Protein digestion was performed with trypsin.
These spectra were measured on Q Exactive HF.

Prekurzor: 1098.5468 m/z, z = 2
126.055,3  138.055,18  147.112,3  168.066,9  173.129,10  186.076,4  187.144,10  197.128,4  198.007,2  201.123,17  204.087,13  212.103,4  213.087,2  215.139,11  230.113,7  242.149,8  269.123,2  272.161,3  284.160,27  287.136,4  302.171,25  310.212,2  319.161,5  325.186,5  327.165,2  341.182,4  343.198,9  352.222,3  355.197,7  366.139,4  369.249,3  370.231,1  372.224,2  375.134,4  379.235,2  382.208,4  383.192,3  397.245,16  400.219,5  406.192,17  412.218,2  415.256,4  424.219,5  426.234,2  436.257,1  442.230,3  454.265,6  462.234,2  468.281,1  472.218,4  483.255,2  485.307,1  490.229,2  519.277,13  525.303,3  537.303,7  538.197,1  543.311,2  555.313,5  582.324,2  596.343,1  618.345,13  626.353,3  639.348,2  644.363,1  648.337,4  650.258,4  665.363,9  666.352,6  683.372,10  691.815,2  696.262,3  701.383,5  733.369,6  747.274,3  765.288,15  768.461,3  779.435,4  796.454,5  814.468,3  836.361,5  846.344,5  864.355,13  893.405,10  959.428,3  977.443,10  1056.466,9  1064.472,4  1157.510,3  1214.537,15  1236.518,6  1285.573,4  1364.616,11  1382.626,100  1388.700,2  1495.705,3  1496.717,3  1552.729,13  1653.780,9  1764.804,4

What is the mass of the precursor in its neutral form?
It comes to 2195.079 Da, via (m/z − 1.00728) × 2.

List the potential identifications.
1. SLTLQTGLPAGTYC[Carbamidomethyl]DVISGDK (0.99)

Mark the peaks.
y1	147.11
a2	173.13
internal LT-CO	187.14
internal LT-H2O	197.13
b2	201.12
internal QT-H2O	212.10
internal LT	215.14
internal QT	230.11
internal LQ	242.15
internal QTG-H2O	269.12
internal TGL	272.16
b3-H2O	284.16
internal QTG	287.14
b3	302.17
y3	319.16
internal TLQ-H2O	325.19
internal PAGT	327.17
internal TLQ	343.20
internal C[Carbamidomethyl]DV	375.13
b4-H2O	397.25
internal LQTG	400.22
y4	406.19
b4	415.26
internal PAGTY	490.23
y5	519.28
b5-H2O	525.30
internal YC[Carbamidomethyl]DV	538.20
b5	543.31
y6	618.35
b6-H2O	626.35
b6	644.36
internal PAGTYC[Carbamidomethyl]	650.26
b7-H2O	683.37
y13++	691.82
b7	701.38
y7	733.37
b8-H2O	796.45
b8	814.47
y8	893.41
y9	1056.47
y10	1157.51
y11	1214.54
y12	1285.57
y13-H2O	1364.62
y13	1382.63
y14	1495.71
y14 M+1	1496.72
y15	1552.73
y16	1653.78
y17-NH3	1764.80